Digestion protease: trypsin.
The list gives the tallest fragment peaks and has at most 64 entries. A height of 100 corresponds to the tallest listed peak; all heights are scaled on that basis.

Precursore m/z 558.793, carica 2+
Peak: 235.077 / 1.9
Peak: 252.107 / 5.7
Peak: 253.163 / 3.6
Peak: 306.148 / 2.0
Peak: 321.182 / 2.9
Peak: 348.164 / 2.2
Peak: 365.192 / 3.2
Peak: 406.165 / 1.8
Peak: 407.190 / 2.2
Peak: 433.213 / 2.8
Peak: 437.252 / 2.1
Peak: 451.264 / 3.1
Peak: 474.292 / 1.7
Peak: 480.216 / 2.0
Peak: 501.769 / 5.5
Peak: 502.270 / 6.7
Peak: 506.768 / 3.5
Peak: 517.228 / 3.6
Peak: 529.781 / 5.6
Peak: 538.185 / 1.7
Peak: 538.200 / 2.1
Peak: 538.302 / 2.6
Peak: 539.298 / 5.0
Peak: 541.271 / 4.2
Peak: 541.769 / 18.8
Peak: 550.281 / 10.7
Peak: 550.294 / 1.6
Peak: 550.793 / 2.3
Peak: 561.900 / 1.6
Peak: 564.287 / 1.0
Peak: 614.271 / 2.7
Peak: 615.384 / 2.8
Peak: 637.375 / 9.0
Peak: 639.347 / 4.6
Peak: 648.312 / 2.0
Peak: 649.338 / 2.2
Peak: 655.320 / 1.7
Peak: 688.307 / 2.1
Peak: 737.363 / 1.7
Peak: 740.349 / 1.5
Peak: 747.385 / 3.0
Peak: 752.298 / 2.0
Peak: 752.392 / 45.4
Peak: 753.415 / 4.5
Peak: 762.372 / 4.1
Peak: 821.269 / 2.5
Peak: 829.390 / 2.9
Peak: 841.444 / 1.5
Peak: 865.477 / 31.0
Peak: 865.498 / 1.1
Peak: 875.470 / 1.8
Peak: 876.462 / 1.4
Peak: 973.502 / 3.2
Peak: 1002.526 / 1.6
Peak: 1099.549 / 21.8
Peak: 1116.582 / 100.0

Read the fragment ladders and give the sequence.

The precursor m/z of 558.793 at charge 2+ translates to a neutral mass of 1115.571 Da.

y ions: C-terminus first, starting mass water plus a proton (19.018):
y 451.264: +432.246 = residues left unassigned
y 538.302: +87.038 = S
y 637.375: +99.073 = V
y 752.392: +115.017 = D
y 865.477: +113.085 = L/I
y 1002.526: +137.049 = H
Final y -> MH+: 114.05 = N

b ladder as read from the N-terminus, with a proton (1.007) as the base:
b2 252.107: +251.100 = possibly H + N
b3 365.192: +113.085 = L/I
b4 480.216: +115.024 = D
b 829.390: +349.174 = residues left unassigned
From the last b ion to the whole peptide (MH+ - H2O): 269.18 = possibly L/I + R

Joining the ladders at b 829.390 and y 451.264: 163.07 = Y

The steps fix NHLDVSY[gap 269.18], where a mass stands for residues that they leave open. Each L may be isoleucine.

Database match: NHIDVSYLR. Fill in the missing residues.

269.18 = LR (calculated 269.185)
Calculated mass 1115.572 Da; observed 1115.571 Da.

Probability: 0.99
Interpreted peaks:
- b2, 252.107
- b3-NH3, 348.164
- b3, 365.192
- y3, 451.264
- b4, 480.216
- y8++, 501.769
- y8++ iso1, 502.270
- y4, 538.302
- precursor-NH3++, 550.281
- y5, 637.375
- b6-H2O, 648.312
- y6, 752.392
- b7, 829.390
- y7, 865.477
- y8, 1002.526
- precursor, 1116.582